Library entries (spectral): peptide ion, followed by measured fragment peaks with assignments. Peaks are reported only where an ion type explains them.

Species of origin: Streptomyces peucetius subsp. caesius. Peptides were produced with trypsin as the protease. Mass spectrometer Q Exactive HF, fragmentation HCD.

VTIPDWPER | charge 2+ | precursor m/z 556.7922
84.045 0.06 imm E-H2O;
86.097 1.00 imm L/I;
102.055 0.06 imm E;
112.087 0.03 imm R-NH3;
158.093 0.02 y1-NH3;
159.092 0.09 imm W;
173.129 0.16 a2;
175.119 0.21 y1;
183.113 0.26 b2-H2O;
185.092 0.05 internal-PD-CO;
187.144 0.04 internal-TI-CO;
197.128 0.04 internal-TI-H2O;
201.124 0.21 b2;
213.087 0.10 internal-PD;
215.138 0.03 internal-TI;
227.103 0.03 internal-PE;
286.155 0.02 y2-H2O;
296.197 0.10 b3-H2O;
384.188 0.04 y3-NH3;
399.168 0.03 internal-PDW;
400.190 0.18 y6^2;
401.215 0.12 y3;
456.736 0.02 y7^2;
570.272 0.02 y4-NH3;
587.294 0.55 y4;
702.321 0.12 y5;
799.374 0.45 y6;
912.459 0.04 y7;
1013.515 0.02 y8
Match confidence: secure

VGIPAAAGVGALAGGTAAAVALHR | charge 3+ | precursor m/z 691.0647
157.097 0.28 b2;
157.134 0.23 internal-AL-CO;
158.093 0.15 y1-NH3;
169.097 0.50 internal-PA;
175.119 0.93 y1;
185.128 0.25 internal-AL;
211.145 0.15 internal-IP;
214.119 0.15 internal-AAA;
228.134 0.17 internal-AGV;
240.135 0.73 internal-PAA;
242.150 0.16 internal-GAL;
311.171 0.36 internal-PAAA;
312.178 0.26 y2;
313.187 0.17 internal-GALA;
368.193 0.26 internal-PAAAG;
369.225 0.17 y7^2;
396.223 0.23 y8-NH3^2;
425.261 0.26 y3;
467.260 0.38 internal-PAAAGV;
496.299 0.64 y4;
666.404 0.65 y6;
737.440 0.87 y7;
808.476 0.53 y8;
864.485 0.15 b11;
909.516 0.17 y9;
966.542 0.27 y10;
1023.564 1.00 y11;
1094.604 0.63 y12;
1207.684 0.33 y13;
1278.733 0.13 y14;
1335.741 0.41 y15
Match confidence: secure